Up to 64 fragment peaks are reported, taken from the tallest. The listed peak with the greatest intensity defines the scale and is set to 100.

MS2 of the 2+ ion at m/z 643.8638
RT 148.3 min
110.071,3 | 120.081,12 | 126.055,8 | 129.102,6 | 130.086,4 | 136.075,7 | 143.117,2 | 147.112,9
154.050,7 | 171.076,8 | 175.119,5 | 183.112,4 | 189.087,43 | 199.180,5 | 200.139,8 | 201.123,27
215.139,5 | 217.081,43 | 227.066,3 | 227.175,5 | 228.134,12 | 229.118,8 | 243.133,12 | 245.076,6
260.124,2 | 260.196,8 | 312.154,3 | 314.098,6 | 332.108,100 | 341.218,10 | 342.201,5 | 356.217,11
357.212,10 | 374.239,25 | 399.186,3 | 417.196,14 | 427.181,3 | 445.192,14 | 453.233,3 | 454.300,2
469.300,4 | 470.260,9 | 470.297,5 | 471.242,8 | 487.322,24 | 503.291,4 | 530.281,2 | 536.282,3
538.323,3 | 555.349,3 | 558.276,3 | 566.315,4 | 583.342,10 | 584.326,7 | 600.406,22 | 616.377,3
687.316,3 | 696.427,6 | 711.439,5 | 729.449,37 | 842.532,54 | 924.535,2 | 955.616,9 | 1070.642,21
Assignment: unidentified
Neutral mass: 1285.713 Da

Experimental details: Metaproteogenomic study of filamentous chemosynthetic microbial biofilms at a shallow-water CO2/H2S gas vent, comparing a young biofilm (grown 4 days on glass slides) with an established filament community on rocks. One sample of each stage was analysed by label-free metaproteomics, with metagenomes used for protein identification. The sample: organism: microbial mat metagenome (Epsilon- and Gammaproteobacteria); material: filamentous microbial biofilm; setting: shallow-water marine gas vent, about 3 m depth; extract: total protein, Laemmli buffer and urea, in-gel trypsin digest; method: label-free nanoLC-MS/MS, C18, Q Exactive HF, data-dependent acquisition. Digestion was done with trypsin.